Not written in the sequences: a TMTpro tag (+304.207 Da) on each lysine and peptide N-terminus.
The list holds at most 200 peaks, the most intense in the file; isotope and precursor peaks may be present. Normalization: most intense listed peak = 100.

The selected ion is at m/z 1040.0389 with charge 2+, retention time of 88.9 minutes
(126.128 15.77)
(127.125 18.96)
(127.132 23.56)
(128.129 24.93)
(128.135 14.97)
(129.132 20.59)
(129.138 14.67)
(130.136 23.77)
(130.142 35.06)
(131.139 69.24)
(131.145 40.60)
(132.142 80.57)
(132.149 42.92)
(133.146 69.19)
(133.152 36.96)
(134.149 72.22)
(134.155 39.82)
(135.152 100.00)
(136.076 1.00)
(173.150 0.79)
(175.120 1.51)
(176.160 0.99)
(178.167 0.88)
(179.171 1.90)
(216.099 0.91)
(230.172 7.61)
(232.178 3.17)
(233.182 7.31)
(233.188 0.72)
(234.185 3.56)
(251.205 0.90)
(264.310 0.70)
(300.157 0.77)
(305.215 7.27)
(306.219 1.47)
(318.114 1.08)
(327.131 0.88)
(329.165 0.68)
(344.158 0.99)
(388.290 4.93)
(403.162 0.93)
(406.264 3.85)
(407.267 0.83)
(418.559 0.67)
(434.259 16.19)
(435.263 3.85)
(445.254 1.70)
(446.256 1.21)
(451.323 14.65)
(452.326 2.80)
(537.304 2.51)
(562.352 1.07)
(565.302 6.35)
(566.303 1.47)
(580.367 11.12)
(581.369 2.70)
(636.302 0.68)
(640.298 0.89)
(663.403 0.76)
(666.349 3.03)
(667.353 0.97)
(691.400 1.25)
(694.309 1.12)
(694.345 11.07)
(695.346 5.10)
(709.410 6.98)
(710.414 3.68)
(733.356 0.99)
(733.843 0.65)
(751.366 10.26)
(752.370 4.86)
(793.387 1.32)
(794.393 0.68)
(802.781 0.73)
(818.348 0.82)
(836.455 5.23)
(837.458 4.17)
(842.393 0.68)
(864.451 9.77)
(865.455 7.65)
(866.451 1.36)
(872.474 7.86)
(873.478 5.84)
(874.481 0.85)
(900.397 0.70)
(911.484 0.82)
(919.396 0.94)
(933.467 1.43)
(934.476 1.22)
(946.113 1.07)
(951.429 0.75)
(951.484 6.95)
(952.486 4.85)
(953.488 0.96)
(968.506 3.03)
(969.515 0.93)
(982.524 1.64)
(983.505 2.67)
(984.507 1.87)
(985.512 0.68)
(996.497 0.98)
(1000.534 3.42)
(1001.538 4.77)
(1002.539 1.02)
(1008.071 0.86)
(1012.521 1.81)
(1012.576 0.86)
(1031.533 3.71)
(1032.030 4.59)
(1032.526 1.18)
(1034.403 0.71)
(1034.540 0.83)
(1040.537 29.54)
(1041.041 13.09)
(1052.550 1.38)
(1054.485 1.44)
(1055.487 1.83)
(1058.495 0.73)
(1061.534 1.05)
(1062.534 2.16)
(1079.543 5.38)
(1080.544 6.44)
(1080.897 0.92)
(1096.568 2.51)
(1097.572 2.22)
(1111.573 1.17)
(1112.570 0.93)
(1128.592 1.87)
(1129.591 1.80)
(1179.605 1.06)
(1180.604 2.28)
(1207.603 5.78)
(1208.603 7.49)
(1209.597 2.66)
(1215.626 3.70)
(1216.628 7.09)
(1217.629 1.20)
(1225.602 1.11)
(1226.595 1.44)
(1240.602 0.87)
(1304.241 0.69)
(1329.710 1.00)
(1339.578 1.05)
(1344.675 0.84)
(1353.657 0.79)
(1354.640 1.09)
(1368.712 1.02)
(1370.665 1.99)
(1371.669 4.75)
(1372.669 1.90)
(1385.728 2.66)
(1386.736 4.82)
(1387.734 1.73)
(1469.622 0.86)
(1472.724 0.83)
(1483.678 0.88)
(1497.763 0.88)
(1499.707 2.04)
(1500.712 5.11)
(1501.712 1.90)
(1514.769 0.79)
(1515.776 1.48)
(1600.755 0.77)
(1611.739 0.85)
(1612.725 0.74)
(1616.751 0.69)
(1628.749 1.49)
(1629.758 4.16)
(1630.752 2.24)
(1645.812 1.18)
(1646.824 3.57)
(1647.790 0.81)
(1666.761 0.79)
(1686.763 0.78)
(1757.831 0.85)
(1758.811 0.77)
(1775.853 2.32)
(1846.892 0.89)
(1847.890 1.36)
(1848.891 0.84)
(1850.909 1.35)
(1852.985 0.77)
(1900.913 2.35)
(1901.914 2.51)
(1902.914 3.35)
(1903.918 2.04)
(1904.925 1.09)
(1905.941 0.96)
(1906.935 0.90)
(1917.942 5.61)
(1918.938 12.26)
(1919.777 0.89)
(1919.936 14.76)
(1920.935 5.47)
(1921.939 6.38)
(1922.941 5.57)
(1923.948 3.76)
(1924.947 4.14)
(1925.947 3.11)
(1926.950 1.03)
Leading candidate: EMEGLSQQYEEK
How sure: 99%
Formula: C77[13C]14H145N17[15N]4O31S
Theoretical neutral mass: 2078.0487 Da
Error: +7.0 ppm
Explained intensity: 79%
Bond coverage: 11 of 11
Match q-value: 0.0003
Observed mass: 2078.063 Da
Residues whose order the peaks leave open: none
Peak labels:
451.323	y1
580.367	y2
709.410	y3
872.474	y4
1000.534	y5
1128.592	y6
1215.626	y7
1385.728	y9
1514.769	y10
1645.812	y11
434.259	b1
565.302	b2
694.345	b3
751.366	b4
864.451	b5
951.484	b6
1079.543	b7
1207.603	b8
1370.665	b9
1499.707	b10
1628.749	b11
562.352	y2-H2O
691.400	y3-H2O
982.524	y5-H2O
983.505	y5-NH3
1111.573	y6-NH3
1368.712	y9-NH3
733.356	b4-H2O
933.467	b6-H2O
1061.534	b7-H2O
1611.739	b11-NH3
406.264	a1
537.304	a2
666.349	a3
836.455	a5
1179.605	a8
1600.755	a11
1031.533	parent-NH3++
216.099	int. SQ
300.157	int. EGL
318.114	int. MEG
344.158	int. SQQ
136.076	immonium Y
305.215	intact tag
126.128	reporter
127.125	reporter
127.132	reporter
128.129	reporter
128.135	reporter
129.132	reporter
129.138	reporter
130.136	reporter
130.142	reporter
131.139	reporter
131.145	reporter
132.142	reporter
132.149	reporter
133.146	reporter
133.152	reporter
134.149	reporter
134.155	reporter
135.152	reporter
306.219	intact tag M+1
407.267	a1 M+1
435.263	b1 M+1
452.326	y1 M+1
566.303	b2 M+1
581.369	y2 M+1
667.353	a3 M+1
695.346	b3 M+1
710.414	y3 M+1
752.370	b4 M+1
837.458	a5 M+1
865.455	b5 M+1
866.451	b5 M+2
873.478	y4 M+1
874.481	y4 M+2
934.476	b6-H2O M+1
952.486	b6 M+1
953.488	b6 M+2
984.507	y5-NH3 M+1
985.512	y5-NH3 M+2
1032.030	parent-NH3++ M+1
1032.526	parent-NH3++ M+2
1080.544	b7 M+1
1112.570	y6-NH3 M+1
1129.591	y6 M+1
1208.603	b8 M+1
1209.597	b8 M+2

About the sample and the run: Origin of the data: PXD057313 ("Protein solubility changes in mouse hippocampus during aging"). The sample was sourced from Mus musculus. Experimental condition: run type: fraction series; material: hippocampus; fraction: 27. Digested with trypsin. Instrument: Orbitrap Exploris 480, HCD.